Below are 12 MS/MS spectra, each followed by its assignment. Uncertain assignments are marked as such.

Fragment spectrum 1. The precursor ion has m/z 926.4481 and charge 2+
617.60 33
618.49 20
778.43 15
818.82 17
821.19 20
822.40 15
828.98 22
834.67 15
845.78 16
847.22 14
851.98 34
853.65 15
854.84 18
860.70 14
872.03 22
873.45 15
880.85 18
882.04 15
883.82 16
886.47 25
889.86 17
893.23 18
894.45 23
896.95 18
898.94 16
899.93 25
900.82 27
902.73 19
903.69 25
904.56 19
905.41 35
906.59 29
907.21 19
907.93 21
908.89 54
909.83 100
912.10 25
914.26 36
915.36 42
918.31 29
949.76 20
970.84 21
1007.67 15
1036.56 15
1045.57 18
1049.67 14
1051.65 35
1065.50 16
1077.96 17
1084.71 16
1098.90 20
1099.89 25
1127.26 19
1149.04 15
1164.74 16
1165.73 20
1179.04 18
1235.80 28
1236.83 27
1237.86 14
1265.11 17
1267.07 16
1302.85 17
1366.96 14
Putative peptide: [Acetyl]-MDVVTSTQM[Oxidation]LAGQGIDK (prob. 80%) or [Acetyl]-M[Oxidation]DVVTSTQMLAGQGIDK (prob. 10%)
Organism: Selaginella moellendorffii
Fragment assignments for the leading candidate: 617.60 is y6+, 1051.65 is b9+, 1164.74 is b10+, 1235.80 is b11+, 1236.83 is b11+ 13C

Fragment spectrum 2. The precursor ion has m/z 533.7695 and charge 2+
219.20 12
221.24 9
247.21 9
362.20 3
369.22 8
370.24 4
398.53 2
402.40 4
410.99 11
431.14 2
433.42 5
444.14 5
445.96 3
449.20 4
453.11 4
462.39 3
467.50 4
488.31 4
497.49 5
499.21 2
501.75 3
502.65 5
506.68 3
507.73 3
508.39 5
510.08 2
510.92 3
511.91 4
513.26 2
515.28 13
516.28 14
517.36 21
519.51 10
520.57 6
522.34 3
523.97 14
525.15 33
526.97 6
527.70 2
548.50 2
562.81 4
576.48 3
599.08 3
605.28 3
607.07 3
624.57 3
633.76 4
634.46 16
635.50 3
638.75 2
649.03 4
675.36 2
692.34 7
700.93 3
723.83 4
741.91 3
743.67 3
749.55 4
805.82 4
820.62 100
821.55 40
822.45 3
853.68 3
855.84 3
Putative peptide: FVWDGSLSR (prob. 99%)
Elemental formula: C49H71N13O14
Calculated monoisotopic mass: 1065.5243 Da
Precursor mass error: +0.1 ppm
Fragment assignments: 219.20 is a2+, 247.21 is b2+, 410.99 is y7++, 433.42 is b3+, 462.39 is y4+, 519.51 is y5+, 525.15 is precursor-H2O++, 548.50 is b4+, 605.28 is b5+, 634.46 is y6+, 635.50 is y6+ 13C, 692.34 is b6+, 820.62 is y7+, 821.55 is y7+ 13C

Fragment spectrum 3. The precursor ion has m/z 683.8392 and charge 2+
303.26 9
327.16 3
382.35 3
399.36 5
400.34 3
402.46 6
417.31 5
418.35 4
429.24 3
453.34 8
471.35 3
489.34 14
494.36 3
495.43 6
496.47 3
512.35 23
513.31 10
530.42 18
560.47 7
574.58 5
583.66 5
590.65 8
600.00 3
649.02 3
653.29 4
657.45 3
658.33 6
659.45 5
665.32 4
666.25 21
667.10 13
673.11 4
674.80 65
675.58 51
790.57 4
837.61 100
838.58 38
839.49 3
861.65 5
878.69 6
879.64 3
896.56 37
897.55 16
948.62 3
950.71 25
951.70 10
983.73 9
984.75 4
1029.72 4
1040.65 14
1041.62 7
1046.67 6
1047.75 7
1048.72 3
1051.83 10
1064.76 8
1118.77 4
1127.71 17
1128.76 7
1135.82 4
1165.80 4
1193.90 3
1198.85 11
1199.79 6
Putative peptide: SNNTIYNASVAGR (prob. 99%)
Elemental formula: C56H91N19O21
Calculated monoisotopic mass: 1365.6637 Da
Precursor mass error: +0.1 ppm
Fragment assignments: 303.26 is y3+, 399.36 is b4-H2O+, 402.46 is y4+, 417.31 is b4+, 471.35 is y5-H2O+, 489.34 is y5+, 512.35 is b5-H2O+, 530.42 is b5+, 560.47 is y6+, 583.66 is y11++, 657.45 is y7-NH3+, 790.57 is b7-NH3+, 837.61 is y8+, 838.58 is y8+ 13C, 861.65 is b8-NH3+, 878.69 is b8+, 879.64 is b8+ 13C, 948.62 is b9-NH3+, 950.71 is y9+, 951.70 is y9+ 13C, 1046.67 is b10-H2O+, 1047.75 is b10-NH3+, 1048.72 is b10-NH3+ 13C, 1051.83 is y10+, 1064.76 is b10+, 1118.77 is b11-NH3+, 1135.82 is b11+, 1165.80 is y11+

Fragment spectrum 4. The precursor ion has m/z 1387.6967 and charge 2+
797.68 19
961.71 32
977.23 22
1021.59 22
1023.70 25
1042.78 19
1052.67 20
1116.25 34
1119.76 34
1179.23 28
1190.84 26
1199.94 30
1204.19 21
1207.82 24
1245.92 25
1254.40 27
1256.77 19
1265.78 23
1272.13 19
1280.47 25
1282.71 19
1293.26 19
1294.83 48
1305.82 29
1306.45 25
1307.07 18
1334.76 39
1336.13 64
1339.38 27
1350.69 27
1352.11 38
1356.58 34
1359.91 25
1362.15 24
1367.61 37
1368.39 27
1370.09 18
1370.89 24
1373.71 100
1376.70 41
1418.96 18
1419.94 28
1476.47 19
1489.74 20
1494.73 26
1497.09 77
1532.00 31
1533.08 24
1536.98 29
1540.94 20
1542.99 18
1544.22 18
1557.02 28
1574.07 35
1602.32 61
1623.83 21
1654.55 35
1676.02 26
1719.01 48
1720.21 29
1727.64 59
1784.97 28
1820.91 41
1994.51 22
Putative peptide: QLEDVLGNSVSTLLDAASSDTWPSLR (prob. 90%)
Elemental formula: C119H192N32O44
Calculated monoisotopic mass: 2773.3770 Da
Precursor mass error: +0.7 ppm
Fragment assignments: 961.71 is y8+, 1119.76 is y10+, 1190.84 is y11+, 1305.82 is y12+, 1418.96 is y13+, 1532.00 is y14+, 1533.08 is y14+ 13C, 1557.02 is a15+

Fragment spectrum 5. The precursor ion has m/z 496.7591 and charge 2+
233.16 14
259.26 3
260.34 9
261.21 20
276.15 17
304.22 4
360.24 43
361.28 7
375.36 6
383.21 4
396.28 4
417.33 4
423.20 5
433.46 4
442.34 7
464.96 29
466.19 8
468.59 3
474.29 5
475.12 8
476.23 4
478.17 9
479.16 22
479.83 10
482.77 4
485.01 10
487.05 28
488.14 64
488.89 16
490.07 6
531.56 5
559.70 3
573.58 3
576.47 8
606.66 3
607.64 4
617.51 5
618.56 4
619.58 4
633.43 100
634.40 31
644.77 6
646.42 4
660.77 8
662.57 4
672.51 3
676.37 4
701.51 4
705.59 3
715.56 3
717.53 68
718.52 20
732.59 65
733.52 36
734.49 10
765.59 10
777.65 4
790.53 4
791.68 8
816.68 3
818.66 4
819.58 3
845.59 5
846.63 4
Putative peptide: M[Oxidation]LVGGSGDLK (prob. 99%)
Elemental formula: C41H73N11O15S
Calculated monoisotopic mass: 991.5008 Da
Precursor mass error: +2.8 ppm
Fragment assignments: 233.16 is a2+, 260.34 is y2+, 261.21 is b2+, 360.24 is b3+, 361.28 is b3+ 13C, 375.36 is y3+, 417.33 is b4+, 474.29 is b5+, 488.14 is precursor-H2O++, 576.47 is y6+, 633.43 is y7+, 634.40 is y7+ 13C, 732.59 is y8+, 845.59 is y9+

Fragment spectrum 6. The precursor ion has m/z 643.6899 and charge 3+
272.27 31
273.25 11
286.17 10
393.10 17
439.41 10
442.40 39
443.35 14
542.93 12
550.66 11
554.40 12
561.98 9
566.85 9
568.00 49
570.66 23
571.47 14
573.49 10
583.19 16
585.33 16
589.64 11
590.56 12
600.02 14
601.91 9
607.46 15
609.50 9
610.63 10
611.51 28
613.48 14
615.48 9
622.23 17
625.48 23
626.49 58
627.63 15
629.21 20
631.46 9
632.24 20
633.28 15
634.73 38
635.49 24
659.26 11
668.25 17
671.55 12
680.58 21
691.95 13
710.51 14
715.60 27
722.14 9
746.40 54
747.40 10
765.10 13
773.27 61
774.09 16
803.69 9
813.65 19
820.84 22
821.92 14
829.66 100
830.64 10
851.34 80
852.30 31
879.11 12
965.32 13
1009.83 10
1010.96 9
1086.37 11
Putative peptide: EVPLPLSSFFEIQGLPR (prob. 85%)
Elemental formula: C91H141N21O25
Calculated monoisotopic mass: 1928.0407 Da
Precursor mass error: +3.7 ppm
Fragment assignments: 272.27 is y2+, 439.41 is b4+, 442.40 is y4+, 443.35 is y4+ 13C, 631.46 is b6-H2O+, 680.58 is b12++, 746.40 is y13++, 773.27 is b14++, 829.66 is b15++, 851.34 is y15++

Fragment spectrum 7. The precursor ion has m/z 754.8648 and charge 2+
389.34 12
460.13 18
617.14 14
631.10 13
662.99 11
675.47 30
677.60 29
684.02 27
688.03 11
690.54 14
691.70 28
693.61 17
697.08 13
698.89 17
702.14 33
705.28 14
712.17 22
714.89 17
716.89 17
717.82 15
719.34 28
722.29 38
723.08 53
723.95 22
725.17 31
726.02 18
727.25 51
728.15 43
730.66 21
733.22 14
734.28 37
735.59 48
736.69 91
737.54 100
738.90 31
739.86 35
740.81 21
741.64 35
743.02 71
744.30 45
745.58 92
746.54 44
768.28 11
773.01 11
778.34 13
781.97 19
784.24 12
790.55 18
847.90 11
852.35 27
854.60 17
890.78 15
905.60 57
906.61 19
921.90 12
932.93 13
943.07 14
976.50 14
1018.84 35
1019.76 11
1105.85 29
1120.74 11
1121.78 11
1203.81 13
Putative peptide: AASSSSLDDSQATIR (prob. 99%)
Elemental formula: C59H101N19O27
Calculated monoisotopic mass: 1507.7114 Da
Precursor mass error: +2.4 ppm
Organism: Selaginella moellendorffii
Fragment assignments: 389.34 is y3+, 675.47 is y6+, 684.02 is y13++, 790.55 is y7+, 905.60 is y8+, 906.61 is y8+ 13C, 1018.84 is y9+, 1019.76 is y9+ 13C, 1105.85 is y10+, 1120.74 is b12+

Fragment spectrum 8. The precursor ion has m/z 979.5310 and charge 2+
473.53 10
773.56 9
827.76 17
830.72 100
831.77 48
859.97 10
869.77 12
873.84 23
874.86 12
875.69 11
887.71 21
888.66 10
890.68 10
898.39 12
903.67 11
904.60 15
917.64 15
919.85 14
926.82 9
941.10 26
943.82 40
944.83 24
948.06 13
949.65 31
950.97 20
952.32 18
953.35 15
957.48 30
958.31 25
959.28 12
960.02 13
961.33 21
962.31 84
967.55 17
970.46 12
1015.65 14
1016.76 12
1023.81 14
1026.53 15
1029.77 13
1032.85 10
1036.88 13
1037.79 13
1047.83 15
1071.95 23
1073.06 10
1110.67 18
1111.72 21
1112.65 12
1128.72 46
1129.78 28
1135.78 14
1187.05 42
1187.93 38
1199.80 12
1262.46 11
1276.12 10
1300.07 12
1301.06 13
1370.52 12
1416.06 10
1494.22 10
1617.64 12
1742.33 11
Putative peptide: LVEDSDLDQLPFIAAIAK (prob. 90%)
Elemental formula: C89H144N20O29
Calculated monoisotopic mass: 1957.0408 Da
Precursor mass error: +3.4 ppm
Fragment assignments: 473.53 is y5+, 830.72 is y8+, 831.77 is y8+ 13C, 869.77 is b8-H2O+, 873.84 is y16++, 887.71 is b8+, 888.66 is b8+ 13C, 926.82 is y9-NH3+, 943.82 is y9+, 944.83 is y9+ 13C, 1015.65 is b9+, 1071.95 is y10+, 1073.06 is y10+ 13C, 1110.67 is b10-H2O+, 1111.72 is b10-NH3+, 1112.65 is b10-NH3+ 13C, 1128.72 is b10+, 1129.78 is b10+ 13C, 1187.05 is y11+, 1187.93 is y11+ 13C, 1300.07 is y12+

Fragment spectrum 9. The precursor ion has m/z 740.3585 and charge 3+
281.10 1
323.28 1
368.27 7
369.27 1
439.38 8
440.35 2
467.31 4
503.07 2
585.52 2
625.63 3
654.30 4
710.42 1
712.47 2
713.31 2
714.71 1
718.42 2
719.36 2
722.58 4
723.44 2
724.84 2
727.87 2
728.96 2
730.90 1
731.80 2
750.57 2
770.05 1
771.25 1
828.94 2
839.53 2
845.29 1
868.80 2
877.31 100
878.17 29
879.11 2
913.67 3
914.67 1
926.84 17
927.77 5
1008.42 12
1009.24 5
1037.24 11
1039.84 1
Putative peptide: FGYVPDLTHYLYSNNM[Oxidation]LR (prob. 90%)
Elemental formula: C102H147N25O29S
Calculated monoisotopic mass: 2218.0517 Da
Precursor mass error: +0.9 ppm
Fragment assignments: 368.27 is b3+, 369.27 is b3+ 13C, 439.38 is a4+, 467.31 is b4+, 654.30 is b11++, 750.57 is y6+, 877.31 is y14++, 913.67 is y7+, 914.67 is y7+ 13C, 926.84 is y15++, 1008.42 is y16++

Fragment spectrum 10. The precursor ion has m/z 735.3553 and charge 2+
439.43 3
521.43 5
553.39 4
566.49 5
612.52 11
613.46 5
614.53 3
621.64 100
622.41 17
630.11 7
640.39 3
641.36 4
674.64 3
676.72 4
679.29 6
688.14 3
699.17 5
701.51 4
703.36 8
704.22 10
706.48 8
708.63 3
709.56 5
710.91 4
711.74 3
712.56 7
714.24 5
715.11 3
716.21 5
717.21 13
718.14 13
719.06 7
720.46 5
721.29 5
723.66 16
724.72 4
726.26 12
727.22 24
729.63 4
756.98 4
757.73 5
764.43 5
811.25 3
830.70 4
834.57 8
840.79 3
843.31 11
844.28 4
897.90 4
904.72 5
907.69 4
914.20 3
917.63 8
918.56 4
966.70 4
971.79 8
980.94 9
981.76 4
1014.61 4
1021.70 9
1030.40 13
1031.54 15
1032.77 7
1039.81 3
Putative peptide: LDPLNSTYYNNR (prob. 99%)
Elemental formula: C64H96N18O22
Calculated monoisotopic mass: 1468.6947 Da
Precursor mass error: +0.9 ppm
Organism: Selaginella moellendorffii
Fragment assignments: 553.39 is b5+, 621.64 is y10++, 640.39 is b6+, 726.26 is precursor-H2O++, 727.22 is precursor-NH3++, 917.63 is y7+, 918.56 is y7+ 13C, 1031.54 is y8+

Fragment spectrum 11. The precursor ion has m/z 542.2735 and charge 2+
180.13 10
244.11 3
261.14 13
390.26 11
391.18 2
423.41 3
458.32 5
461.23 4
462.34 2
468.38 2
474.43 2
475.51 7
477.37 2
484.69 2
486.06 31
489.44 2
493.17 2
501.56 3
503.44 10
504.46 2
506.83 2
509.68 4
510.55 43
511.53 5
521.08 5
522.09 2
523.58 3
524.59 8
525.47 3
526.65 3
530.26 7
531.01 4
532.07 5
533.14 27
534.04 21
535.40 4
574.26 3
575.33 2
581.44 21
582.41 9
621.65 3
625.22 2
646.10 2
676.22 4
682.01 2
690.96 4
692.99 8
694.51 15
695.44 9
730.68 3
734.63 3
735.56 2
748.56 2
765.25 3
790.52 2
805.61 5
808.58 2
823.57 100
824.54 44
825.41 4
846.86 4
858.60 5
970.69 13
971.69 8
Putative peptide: IM[Oxidation]EIASFEK (prob. 99%)
Elemental formula: C48H78N10O16S
Calculated monoisotopic mass: 1082.5318 Da
Precursor mass error: +0.6 ppm
Organism: Selaginella moellendorffii
Fragment assignments: 261.14 is b2+, 390.26 is b3+, 391.18 is b3+ 13C, 423.41 is y3+, 486.06 is y8++, 503.44 is b4+, 504.46 is b4+ 13C, 510.55 is y4+, 511.53 is y4+ 13C, 581.44 is y5+, 582.41 is y5+ 13C, 694.51 is y6+, 695.44 is y6+ 13C, 790.52 is b7-H2O+, 805.61 is y7-H2O+, 808.58 is b7+, 823.57 is y7+, 824.54 is y7+ 13C, 970.69 is y8+, 971.69 is y8+ 13C

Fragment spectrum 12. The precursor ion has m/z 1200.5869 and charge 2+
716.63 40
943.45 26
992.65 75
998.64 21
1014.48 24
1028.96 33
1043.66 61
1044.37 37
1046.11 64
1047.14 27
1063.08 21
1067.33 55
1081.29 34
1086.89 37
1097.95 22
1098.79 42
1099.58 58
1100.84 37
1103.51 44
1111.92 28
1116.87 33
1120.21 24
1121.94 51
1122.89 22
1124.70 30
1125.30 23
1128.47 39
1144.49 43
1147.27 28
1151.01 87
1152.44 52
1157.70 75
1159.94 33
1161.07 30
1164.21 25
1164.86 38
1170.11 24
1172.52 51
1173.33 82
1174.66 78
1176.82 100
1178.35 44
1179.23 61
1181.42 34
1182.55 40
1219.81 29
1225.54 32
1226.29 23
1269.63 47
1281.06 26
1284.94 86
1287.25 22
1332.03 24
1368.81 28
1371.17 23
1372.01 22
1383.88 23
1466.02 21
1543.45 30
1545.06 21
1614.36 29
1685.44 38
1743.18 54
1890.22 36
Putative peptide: SINPVFEDDVYEYLGVENAVK (prob. 90%)
Elemental formula: C109H162N24O37
Calculated monoisotopic mass: 2399.1533 Da
Precursor mass error: +2.5 ppm
Fragment assignments: 716.63 is y7+, 992.65 is y9+, 1043.66 is y18++, 1098.79 is b10-H2O+, 1100.84 is y19++, 1116.87 is b10+, 1121.94 is y10+, 1122.89 is y10+ 13C, 1284.94 is y11+, 1383.88 is y12+, 1743.18 is y15+, 1890.22 is y16+

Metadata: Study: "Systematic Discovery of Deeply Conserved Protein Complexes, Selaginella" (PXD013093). Organism(s): Selaginella moellendorffii. The protease here was trypsin. Measured on Orbitrap Fusion Lumos. Fragment tolerance: 0.5 m/z.